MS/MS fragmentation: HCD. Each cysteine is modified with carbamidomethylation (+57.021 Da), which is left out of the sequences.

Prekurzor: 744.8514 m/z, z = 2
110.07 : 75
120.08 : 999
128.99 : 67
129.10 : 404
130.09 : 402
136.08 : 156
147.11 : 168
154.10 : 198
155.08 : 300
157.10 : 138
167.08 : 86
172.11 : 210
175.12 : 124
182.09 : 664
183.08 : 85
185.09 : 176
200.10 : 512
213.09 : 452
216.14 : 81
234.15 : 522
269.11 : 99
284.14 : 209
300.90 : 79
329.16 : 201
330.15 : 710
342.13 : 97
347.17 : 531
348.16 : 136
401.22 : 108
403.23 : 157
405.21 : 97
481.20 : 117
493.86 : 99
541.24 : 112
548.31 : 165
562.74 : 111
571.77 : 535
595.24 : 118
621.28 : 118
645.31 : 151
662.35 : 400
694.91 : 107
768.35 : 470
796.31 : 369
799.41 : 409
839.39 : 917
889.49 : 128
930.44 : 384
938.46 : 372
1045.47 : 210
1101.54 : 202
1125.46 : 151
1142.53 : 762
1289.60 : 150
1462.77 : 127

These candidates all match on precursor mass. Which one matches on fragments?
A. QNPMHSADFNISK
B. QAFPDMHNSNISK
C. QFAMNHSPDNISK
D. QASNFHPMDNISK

B
b and y ions matched to peaks: 2 for A, 12 for B, 5 for C and 5 for D.

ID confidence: 99%
Identified fragments: {"H immonium": 110.07, "F immonium": 120.08, "y1-H2O+": 129.10, "y1-NH3+": 130.09, "y1+": 147.11, "a2+": 172.11, "b2-H2O+": 182.09, "b2-NH3+": 183.08, "PD-CO internal": 185.09, "b2+": 200.10, "PD internal": 213.09, "y2-H2O+": 216.14, "y2+": 234.15, "MH internal": 269.11, "b3-H2O+": 329.16, "b3-NH3+": 330.15, "b3+": 347.17, "b5-H2O+": 541.24, "y5+": 548.31, "b10-H2O++": 562.74, "y10++": 571.77, "PDMHN internal": 595.24, "y6+": 662.35, "y7+": 799.41, "y8+": 930.44, "y9+": 1045.47, "b10-NH3+": 1125.46, "y10+": 1142.53, "y11+": 1289.60}